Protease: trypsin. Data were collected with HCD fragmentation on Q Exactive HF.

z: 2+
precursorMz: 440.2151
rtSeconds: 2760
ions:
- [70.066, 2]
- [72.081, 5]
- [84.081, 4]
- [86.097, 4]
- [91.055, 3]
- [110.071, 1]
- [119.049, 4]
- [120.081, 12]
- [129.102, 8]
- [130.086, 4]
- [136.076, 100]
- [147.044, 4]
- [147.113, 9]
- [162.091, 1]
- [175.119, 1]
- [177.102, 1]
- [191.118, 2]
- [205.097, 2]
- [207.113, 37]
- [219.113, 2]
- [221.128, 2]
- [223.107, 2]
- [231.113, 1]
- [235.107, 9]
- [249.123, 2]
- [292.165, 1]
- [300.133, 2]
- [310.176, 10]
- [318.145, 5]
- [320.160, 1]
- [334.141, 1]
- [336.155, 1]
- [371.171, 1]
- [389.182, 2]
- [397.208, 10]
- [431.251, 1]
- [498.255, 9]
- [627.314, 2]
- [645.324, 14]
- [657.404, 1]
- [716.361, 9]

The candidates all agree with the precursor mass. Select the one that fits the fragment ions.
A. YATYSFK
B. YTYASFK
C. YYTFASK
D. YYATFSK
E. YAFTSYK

Choose E, YAFTSYK.

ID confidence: firm
Peaks accounted for: {"136.076": "imm Y", "207.113": "a(2)", "645.324": "y(5)", "120.081": "imm F", "397.208": "y(3)", "310.176": "y(2)", "716.361": "y(6)", "235.107": "b(2)", "147.113": "y(1)", "498.255": "y(4)", "129.102": "y(1)-H2O", "318.145": "int. FTS-H2O", "84.081": "imm K-NH3", "130.086": "y(1)-NH3", "249.123": "int. FT", "219.113": "int. AF", "627.314": "y(5)-H2O", "191.118": "int. AF-CO", "221.128": "int. FT-CO", "231.113": "int. FT-H2O", "292.165": "y(2)-H2O", "336.155": "int. FTS", "320.160": "int. AFT"}